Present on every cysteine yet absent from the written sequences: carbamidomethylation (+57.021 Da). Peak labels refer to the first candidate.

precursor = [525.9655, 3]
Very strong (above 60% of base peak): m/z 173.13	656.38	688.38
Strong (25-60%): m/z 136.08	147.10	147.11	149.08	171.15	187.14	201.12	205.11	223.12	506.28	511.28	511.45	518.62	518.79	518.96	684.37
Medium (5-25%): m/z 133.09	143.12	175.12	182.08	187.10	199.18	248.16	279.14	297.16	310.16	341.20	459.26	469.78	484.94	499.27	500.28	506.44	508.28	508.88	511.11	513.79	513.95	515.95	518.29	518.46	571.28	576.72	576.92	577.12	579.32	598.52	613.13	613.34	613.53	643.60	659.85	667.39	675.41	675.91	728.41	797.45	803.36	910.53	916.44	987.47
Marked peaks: 147.11 [y1+], 248.16 [y2+], 579.32 [y5+], 518.29 [y9++], 688.38 [y12++], 201.12 [b2+], 459.26 [y8-NH3++], 656.38 [y12-CH4SO++], 173.13 [a2+]
Assignment: VTPSRTEIIIM[Oxidation]ATK, strong, 90%
Mods: oxidation on M11
Chemical formula: C68H122N18O22S
Precursor error: +2.8 ppm
Intensity explained: 24%
Bonds covered: 5 of 13
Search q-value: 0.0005
Neutral mass: 1574.875 Da
Residues the ladder does not order: V1-T2, P3-R5, T6-I9, I10-A12

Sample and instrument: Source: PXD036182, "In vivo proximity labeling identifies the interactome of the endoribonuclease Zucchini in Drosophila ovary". This one is from Drosophila melanogaster. The proteins underwent trypsin digestion. Instrument: Orbitrap Eclipse; fragmentation: HCD.